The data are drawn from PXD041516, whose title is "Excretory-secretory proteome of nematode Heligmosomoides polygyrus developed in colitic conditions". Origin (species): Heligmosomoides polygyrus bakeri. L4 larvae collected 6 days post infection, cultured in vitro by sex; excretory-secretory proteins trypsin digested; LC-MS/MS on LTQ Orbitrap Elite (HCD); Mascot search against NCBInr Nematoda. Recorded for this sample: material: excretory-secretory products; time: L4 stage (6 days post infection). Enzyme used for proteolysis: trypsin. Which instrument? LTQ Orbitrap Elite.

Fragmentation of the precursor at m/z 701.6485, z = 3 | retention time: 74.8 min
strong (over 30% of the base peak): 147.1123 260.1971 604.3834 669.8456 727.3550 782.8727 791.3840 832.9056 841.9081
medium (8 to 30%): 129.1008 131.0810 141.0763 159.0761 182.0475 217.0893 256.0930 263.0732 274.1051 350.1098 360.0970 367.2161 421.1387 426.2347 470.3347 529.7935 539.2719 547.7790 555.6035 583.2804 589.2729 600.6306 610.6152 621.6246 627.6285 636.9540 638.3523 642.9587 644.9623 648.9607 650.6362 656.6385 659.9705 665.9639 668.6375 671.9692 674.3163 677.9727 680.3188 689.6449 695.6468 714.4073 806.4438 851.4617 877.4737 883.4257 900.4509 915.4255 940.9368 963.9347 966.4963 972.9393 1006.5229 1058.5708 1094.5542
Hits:
  ASDM[+15.9949]TQDMIQDHDEPILK (0.99)
Modified residues: oxidation on M4 | Bond coverage: 14 of 17 | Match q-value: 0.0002 | From protein: Nucleosome assembly protein 1-like 1 (HPBE_LOCUS6698, A0A183FIH4) | Observed mass: 2101.924 Da
Peaks accounted for: y1 at 147.1123 | y2 at 260.1971 | y4 at 470.3347 | y6 at 714.4073 | y7 at 851.4617 | y7 2+ at 426.2347 | y8 at 966.4963 | y9 at 1094.5542 | y9 2+ at 547.7790 | y11 2+ at 669.8456 | y12 2+ at 727.3550 | y13 2+ at 791.3840 | y14 2+ at 841.9081 | y15 2+ at 915.4255 | y15 3+ at 610.6152 | y16 2+ at 972.9393 | y16 3+ at 648.9607 | y17 3+ at 677.9727 | b2 at 159.0761 | b3 at 274.1051 | b4 at 421.1387 | y1-H2O at 129.1008 | y9-NH3 2+ at 539.2719 | y13-NH3 2+ at 782.8727 | y14-H2O 2+ at 832.9056 | y15-CH4SO 2+ at 883.4257 | y16-CH4SO 2+ at 940.9368 | y16-H2O 2+ at 963.9347 | b3-H2O at 256.0930 | a2 at 131.0810 | parent-CH4SO 3+ at 680.3188 | parent-H2O 3+ at 695.6468